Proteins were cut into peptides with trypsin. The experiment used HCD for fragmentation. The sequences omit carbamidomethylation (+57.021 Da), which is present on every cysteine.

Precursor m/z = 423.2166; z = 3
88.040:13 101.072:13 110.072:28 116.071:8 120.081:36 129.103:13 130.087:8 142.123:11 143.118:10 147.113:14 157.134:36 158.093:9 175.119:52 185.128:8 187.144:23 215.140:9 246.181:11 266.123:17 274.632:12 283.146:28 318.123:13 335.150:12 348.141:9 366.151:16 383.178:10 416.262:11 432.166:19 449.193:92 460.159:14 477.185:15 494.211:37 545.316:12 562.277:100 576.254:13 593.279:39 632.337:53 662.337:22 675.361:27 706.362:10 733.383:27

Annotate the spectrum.
y1+ +R at 175.119, y2+ +C at 335.150, y3+ +N at 449.193, y4+ +I at 562.277, y5+ +L at 675.361, b3+ +NNH at 366.151, b4+ +Q at 494.211, b5+ +V at 593.279, b6+ +L at 706.362, y1-NH3+ at 158.093, y2-NH3+ at 318.123, y3-NH3+ at 432.166, b3-H2O+ at 348.141, b4-NH3+ at 477.185, b5-NH3+ at 576.254, int(HQ) at 266.123, Q immonium at 101.072, H immonium at 110.072

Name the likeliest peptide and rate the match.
{"NNHQVLINCR": 0.99}

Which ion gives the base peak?
The peak at m/z 562.277 belongs to y4+, i.e. the last 4 residues (INCR), charge 1+.